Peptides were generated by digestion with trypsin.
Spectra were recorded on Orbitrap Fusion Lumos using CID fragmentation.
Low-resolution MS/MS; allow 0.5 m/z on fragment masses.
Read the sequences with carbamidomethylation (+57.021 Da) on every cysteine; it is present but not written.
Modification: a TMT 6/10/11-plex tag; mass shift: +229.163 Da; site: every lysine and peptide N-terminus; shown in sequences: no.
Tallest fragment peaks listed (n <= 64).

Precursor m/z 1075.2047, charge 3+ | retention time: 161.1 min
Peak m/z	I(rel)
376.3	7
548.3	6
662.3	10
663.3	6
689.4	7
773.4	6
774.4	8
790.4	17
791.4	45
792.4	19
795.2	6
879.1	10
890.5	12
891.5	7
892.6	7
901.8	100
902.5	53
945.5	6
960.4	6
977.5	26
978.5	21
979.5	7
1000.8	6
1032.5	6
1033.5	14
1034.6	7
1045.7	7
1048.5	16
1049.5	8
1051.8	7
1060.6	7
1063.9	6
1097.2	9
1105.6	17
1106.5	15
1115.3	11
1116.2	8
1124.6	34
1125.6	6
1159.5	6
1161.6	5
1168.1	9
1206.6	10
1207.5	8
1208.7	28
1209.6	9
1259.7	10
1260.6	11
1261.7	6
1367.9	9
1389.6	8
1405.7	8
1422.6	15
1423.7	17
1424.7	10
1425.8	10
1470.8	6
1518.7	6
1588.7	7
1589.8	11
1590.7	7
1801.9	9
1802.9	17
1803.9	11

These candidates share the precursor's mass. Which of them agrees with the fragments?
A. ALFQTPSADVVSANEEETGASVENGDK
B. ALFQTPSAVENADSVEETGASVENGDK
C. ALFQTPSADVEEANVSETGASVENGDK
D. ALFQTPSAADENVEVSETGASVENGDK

Option C.

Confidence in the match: 0.99
Annotation:
y1	376.3
y3	548.3
y4	662.3
b4	689.4
y5-17	774.4
b5	790.4
y5	791.4
y5 isotope	792.4
y6	890.5
y6 isotope	891.5
b15-18^2+	892.6
b15^2+	901.8
y7-17	960.4
y7	977.5
y18^2+	1032.5
b8	1045.7
y8	1048.5
y8 isotope	1049.5
y9	1105.6
y9 isotope	1106.5
b20-18^2+	1115.3
y10	1206.6
y10 isotope	1207.5
b10	1259.7
y25^2+ or y12-17	1405.7
y12	1422.6
b13	1588.7
b15	1801.9